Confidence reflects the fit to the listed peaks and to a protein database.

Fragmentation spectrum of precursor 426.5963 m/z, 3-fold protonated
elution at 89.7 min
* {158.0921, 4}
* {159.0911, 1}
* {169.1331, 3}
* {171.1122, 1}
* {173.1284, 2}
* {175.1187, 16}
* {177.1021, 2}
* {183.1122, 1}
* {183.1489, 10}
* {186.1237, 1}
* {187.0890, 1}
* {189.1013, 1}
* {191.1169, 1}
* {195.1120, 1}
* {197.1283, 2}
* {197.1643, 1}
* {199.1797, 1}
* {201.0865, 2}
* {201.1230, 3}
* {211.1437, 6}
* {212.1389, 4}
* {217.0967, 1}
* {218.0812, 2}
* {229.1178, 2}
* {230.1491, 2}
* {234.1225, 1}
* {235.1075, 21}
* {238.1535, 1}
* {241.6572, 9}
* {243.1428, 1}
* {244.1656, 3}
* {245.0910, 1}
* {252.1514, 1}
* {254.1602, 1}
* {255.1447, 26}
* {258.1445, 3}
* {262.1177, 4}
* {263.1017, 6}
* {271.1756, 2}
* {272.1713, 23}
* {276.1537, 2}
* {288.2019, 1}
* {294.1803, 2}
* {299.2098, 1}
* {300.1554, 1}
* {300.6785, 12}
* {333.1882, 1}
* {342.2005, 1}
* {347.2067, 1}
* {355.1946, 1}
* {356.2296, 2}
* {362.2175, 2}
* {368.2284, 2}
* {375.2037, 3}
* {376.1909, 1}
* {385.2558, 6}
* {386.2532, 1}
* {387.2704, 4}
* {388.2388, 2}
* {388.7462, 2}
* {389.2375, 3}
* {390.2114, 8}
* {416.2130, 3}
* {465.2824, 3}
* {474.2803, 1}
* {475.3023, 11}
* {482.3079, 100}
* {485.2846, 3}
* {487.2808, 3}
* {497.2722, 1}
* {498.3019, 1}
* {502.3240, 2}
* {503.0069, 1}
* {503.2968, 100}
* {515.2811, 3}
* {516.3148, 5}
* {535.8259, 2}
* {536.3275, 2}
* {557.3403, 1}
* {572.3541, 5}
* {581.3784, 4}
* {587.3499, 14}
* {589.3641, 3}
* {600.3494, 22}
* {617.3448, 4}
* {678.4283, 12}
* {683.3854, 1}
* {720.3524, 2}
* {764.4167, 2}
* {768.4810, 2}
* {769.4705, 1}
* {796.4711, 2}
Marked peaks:
- 175.1187: y1 +R
- 272.1713: y2 +P
- 385.2558: y3 +L
- 482.3079: y4 +P
- 241.6572: y4^2
- 581.3784: y5 +V
- 678.4283: y6 +P
- 186.1237: b2 +KG
- 243.1428: b3 +G
- 390.2114: b4 +F
- 503.2968: b5 +L
- 252.1514: b5^2
- 600.3494: b6 +P
- 300.6785: b6^2
- 796.4711: b8 +PV
- 158.0921: y1-NH3
- 254.1602: y2-H2O
- 255.1447: y2-NH3
- 368.2284: y3-NH3
- 465.2824: y4-NH3
- 485.2846: b5-H2O
- 362.2175: a4
- 475.3023: a5
- 572.3541: a6
- 768.4810: a8
- 169.1331: internal PV-CO
- 183.1489: internal LP-CO
- 195.1120: internal PP
- 197.1283: internal PV
- 211.1437: internal LP
- 262.1177: internal GGF
- 294.1803: internal PPV
- 375.2037: internal GGFL
Call: KGGFLPPVPLPR [near certain, 99%]
Modifications: none | Formula: C62H100N16O13 | Theoretical neutral mass: 1276.7656 Da | Explained intensity: 74% | Bonds covered: 10 of 11 | Protein match: FAS1-like dehydratase domain-containing protein (SPO1598, Q5LT16) | Taxon: Ruegeria pomeroyi | Order not fixed by the main ion series: K1-G2

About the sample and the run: The study's record names Alteromonas macleodii and Ruegeria pomeroyi DSS-3. Experimental condition: strain: DSS-3; material: cells; medium: glucose + acetate. Digestion protease: trypsin. The instrument in this experiment was Orbitrap Fusion.